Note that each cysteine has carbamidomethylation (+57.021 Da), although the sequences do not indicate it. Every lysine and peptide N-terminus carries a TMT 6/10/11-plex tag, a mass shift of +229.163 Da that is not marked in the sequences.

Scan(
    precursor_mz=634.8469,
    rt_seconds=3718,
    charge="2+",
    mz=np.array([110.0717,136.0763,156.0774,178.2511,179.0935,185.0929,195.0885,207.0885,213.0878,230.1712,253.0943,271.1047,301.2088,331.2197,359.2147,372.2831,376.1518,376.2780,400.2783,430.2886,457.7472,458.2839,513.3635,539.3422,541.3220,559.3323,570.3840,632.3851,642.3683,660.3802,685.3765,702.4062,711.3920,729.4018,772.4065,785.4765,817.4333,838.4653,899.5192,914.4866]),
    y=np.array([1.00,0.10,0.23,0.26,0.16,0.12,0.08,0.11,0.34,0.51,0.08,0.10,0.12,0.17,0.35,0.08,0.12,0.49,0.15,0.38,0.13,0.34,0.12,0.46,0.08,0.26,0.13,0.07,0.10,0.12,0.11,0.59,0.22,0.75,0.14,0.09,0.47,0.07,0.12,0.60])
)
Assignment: AVIGTNNVDH (good)
PTMs: only the fixed ones
Molecular formula: C51[13C]4H90N15[15N]O18
Calculated monoisotopic mass: 1267.6724 Da
Intensity explained: 27%
Cleavages seen: 8 of 9
Protein match: Formate dehydrogenase, alpha subunit (Dhaf_1398, B8FNS9)
Residues: 339-348
Species: Desulfitobacterium hafniense
Peptide ends: one end was not made by the enzyme
Order not shown by the fragments: T5-N6
Assignments: 156.0774: y1, 271.1047: y2, 301.2088: b1, 400.2783: b2, 513.3635: b3, 570.3840: b4, 785.4765: b6, 899.5192: b7, 253.0943: y2-H2O, 372.2831: a2, 110.0717: imm H, 230.1712: tag ion

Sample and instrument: The sample analysed here came from Desulfitobacterium hafniense DCB-2. Experimental condition: strain: DCB-2; material: cells; extract: OFF-Gel peptide fraction; fraction: 05. Digestion of the proteins employed trypsin. MS/MS on Orbitrap Fusion Lumos, fragmentation by HCD.